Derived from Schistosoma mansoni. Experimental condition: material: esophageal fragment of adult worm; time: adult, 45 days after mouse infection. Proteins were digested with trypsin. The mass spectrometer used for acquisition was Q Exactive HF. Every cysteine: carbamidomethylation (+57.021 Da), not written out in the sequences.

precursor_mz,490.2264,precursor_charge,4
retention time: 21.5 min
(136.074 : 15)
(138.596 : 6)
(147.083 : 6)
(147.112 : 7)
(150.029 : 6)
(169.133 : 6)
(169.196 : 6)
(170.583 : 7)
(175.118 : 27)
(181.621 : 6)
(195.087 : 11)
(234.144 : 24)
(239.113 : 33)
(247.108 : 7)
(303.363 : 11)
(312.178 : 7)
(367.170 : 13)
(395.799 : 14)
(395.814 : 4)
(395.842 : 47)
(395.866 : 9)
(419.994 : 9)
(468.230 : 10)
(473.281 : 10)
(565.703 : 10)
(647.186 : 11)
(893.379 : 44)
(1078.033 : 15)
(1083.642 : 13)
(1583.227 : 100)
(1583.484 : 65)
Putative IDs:
1. THQYTTPVHGEQTDESK	probable, 90%
Theoretical neutral mass: 1956.8813 Da | Matched intensity: 25% | Residues whose order the peaks leave open: T1-H2, Y4-H9, G10-E15
Fragment matches: y1 +K at 147.11, y2 +S at 234.14, y8 at 893.38, b2 +TH at 239.11, b3 +Q at 367.17, immonium Y at 136.07